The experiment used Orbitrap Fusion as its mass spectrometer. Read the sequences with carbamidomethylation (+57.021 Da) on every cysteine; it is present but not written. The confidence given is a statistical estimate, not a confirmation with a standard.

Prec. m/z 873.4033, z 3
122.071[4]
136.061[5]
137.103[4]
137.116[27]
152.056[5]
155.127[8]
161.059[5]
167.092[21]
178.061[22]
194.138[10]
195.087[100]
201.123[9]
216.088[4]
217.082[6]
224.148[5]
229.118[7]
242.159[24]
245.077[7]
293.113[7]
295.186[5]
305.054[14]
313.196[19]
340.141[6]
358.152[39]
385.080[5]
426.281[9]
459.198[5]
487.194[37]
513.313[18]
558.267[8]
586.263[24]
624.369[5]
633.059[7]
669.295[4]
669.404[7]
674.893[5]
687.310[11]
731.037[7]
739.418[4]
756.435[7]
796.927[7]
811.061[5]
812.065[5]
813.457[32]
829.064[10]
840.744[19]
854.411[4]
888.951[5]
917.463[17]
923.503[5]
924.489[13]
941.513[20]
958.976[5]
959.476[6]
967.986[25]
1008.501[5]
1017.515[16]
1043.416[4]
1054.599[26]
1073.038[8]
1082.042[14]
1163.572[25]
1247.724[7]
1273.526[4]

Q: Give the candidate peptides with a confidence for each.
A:
- GHYEVTGS(ph)DDETGK(+8)LQGSGVSLASK(+8) [near certain]

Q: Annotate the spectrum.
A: 155.127 is y1, 242.159 is y2, 313.196 is y3, 426.281 is y4, 513.313 is y5, 669.404 is y7, 756.435 is y8, 813.457 is y9, 941.513 is y10, 1054.599 is y11, 1247.724 is y13, 624.369 is y13^2, 674.893 is y14^2, 739.418 is y15^2, 796.927 is y16^2, 195.087 is b2, 358.152 is b3, 487.194 is b4, 586.263 is b5, 687.310 is b6, 137.116 is y1-18, 224.148 is y2-18, 295.186 is y3-18, 923.503 is y10-18, 924.489 is y10-17, 888.951 is y18-98^2, 917.463 is y19-98^2, 967.986 is y20-98^2, 1017.515 is y21-98^2, 1082.042 is y22-98^2, 1163.572 is y23-98^2, 340.141 is b3-18, 669.295 is b6-18, 1043.416 is b10-98, 167.092 is a2, 459.198 is a4, 558.267 is a5, 840.744 is prec-98^3, 194.138 is internal GK(+8), 201.123 is internal VT, 217.082 is internal DE-28, 229.118 is internal EV, 245.077 is internal DE, 293.113 is internal YE

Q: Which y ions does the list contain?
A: y1, y2, y3, y4, y5, y7, y8, y9, y10, y11, y13, y14, y15 and y16.

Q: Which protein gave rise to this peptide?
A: Neuroblast differentiation-associated protein AHNAK (AHNAK, Q09666), residues 5834 to 5858.